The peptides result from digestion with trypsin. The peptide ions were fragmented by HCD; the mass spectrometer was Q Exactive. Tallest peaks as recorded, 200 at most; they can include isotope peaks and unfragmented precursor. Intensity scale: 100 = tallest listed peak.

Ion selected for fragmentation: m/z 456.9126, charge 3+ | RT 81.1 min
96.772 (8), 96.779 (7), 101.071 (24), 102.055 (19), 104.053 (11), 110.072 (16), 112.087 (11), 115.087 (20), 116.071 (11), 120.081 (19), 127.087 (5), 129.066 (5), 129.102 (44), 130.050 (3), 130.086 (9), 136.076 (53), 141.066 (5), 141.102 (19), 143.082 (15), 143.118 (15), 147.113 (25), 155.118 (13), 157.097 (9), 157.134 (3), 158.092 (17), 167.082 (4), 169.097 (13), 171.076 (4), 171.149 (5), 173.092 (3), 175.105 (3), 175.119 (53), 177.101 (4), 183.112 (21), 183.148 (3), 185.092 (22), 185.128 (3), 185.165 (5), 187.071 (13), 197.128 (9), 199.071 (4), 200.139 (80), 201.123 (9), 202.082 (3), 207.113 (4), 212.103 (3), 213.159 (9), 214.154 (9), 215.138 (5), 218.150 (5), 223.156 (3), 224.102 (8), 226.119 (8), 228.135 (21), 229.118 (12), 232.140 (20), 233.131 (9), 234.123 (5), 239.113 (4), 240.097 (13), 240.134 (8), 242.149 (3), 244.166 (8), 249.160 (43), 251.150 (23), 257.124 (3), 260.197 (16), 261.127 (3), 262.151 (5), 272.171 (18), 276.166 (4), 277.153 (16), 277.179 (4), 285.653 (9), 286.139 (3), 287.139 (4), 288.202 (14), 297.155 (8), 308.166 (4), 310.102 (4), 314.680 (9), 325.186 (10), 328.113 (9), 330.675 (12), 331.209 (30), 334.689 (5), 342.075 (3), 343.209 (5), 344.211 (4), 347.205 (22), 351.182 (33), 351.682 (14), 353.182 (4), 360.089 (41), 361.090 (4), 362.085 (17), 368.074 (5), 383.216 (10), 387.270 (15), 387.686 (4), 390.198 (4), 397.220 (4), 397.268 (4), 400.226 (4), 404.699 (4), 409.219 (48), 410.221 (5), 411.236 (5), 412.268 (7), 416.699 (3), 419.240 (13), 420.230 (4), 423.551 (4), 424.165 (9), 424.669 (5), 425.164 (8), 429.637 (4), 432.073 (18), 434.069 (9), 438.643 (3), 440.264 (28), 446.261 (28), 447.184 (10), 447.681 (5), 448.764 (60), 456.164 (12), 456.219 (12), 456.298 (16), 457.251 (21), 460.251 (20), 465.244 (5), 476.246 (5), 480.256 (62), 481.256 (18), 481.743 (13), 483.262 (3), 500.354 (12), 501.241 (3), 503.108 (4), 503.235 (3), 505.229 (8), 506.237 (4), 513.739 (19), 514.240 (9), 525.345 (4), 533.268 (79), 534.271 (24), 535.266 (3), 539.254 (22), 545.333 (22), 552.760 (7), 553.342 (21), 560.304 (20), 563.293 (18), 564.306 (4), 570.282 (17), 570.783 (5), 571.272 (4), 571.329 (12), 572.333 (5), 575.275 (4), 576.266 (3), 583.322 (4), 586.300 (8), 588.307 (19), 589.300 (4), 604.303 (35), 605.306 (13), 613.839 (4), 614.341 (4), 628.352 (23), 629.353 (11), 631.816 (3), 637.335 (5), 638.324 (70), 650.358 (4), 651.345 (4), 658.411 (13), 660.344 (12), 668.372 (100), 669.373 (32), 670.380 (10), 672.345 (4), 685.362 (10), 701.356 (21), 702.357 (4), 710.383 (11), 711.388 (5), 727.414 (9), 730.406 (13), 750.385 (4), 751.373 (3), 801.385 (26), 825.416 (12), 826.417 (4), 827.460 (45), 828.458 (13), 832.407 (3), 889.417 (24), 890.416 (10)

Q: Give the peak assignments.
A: 175.119 [y1], 276.166 [y2], 347.205 [y3], 476.246 [y4], 533.268 [y5], 604.303 [y6], 701.356 [y7], 351.182 [y7 2+], 440.264 [b4], 553.342 [b5], 277.179 [b5 2+], 668.372 [b6], 334.689 [b6 2+], 383.216 [b7 2+], 158.092 [y1-NH3], 586.300 [y6-H2O], 650.358 [b6-H2O], 651.345 [b6-NH3], 589.300 [b12-NH3 2+], 412.268 [a4], 226.119 [internal-PAG], 102.055 [imm(E)], 112.087 [imm(R-NH3)], 351.682 [y7 2+ M+1], 534.271 [y5 M+1], 605.306 [y6 M+1], 669.373 [b6 M+1], 670.380 [b6 M+2], 702.357 [y7 M+1]

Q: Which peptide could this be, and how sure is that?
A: RPSVLDPAGEATR
Confidence: high

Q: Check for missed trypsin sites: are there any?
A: None.

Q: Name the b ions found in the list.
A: b4, b5, b6 and b7.